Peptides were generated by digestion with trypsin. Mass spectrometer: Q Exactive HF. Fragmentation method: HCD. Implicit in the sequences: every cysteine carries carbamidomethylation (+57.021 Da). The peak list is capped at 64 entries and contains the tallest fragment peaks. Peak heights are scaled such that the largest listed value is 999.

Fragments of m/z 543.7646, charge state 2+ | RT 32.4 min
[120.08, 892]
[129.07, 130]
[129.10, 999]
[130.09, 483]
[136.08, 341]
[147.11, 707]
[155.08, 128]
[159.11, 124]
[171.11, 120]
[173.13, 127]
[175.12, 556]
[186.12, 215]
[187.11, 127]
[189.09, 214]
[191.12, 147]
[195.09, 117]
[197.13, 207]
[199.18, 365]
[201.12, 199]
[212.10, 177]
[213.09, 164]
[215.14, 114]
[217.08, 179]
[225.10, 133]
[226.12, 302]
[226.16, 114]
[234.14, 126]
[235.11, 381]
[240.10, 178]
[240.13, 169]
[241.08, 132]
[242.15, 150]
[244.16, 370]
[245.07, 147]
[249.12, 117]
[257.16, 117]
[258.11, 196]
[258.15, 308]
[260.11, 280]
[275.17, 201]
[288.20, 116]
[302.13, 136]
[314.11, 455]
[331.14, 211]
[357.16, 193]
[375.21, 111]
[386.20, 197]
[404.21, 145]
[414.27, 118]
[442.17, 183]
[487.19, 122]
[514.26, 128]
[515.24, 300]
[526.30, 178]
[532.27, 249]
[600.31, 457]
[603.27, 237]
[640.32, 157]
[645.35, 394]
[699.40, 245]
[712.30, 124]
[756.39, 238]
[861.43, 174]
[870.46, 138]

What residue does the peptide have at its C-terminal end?
K, that is, lysine.

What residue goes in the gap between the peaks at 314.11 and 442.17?
The residue mass of glutamine (Q) is 128.06, which matches the gap of 128.06.

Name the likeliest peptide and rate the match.
(-17.03)-QAMQIQEQK (very high, 99%)

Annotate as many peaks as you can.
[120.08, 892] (?)
[129.07, 130] (?)
[129.10, 999] (y1-H2O)
[130.09, 483] (y1-NH3)
[136.08, 341] (?)
[147.11, 707] (y1)
[155.08, 128] (a2)
[159.11, 124] (?)
[171.11, 120] (?)
[173.13, 127] (?)
[175.12, 556] (?)
[186.12, 215] (?)
[187.11, 127] (?)
[189.09, 214] (?)
[191.12, 147] (?)
[195.09, 117] (?)
[197.13, 207] (?)
[199.18, 365] (?)
[201.12, 199] (?)
[212.10, 177] (?)
[213.09, 164] (?)
[215.14, 114] (?)
[217.08, 179] (?)
[225.10, 133] (?)
[226.12, 302] (?)
[226.16, 114] (?)
[234.14, 126] (?)
[235.11, 381] (?)
[240.10, 178] (?)
[240.13, 169] (?)
[241.08, 132] (?)
[242.15, 150] (?)
[244.16, 370] (?)
[245.07, 147] (?)
[249.12, 117] (?)
[257.16, 117] (y2-H2O)
[258.11, 196] (?)
[258.15, 308] (y2-NH3)
[260.11, 280] (?)
[275.17, 201] (y2)
[288.20, 116] (?)
[302.13, 136] (?)
[314.11, 455] (b3)
[331.14, 211] (int. AMQ)
[357.16, 193] (?)
[375.21, 111] (?)
[386.20, 197] (y3-H2O)
[404.21, 145] (y3)
[414.27, 118] (?)
[442.17, 183] (b4)
[487.19, 122] (?)
[514.26, 128] (y4-H2O)
[515.24, 300] (y4-NH3)
[526.30, 178] (?)
[532.27, 249] (y4)
[600.31, 457] (?)
[603.27, 237] (?)
[640.32, 157] (?)
[645.35, 394] (y5)
[699.40, 245] (?)
[712.30, 124] (?)
[756.39, 238] (y6-NH3)
[861.43, 174] (?)
[870.46, 138] (?)
Probable second peptide in the scan: DFSHPQMPK/2 at m/z 543.75, with y2 (244.16), y3 (375.21), b4 (487.19), y5 (600.31), b6 (712.30)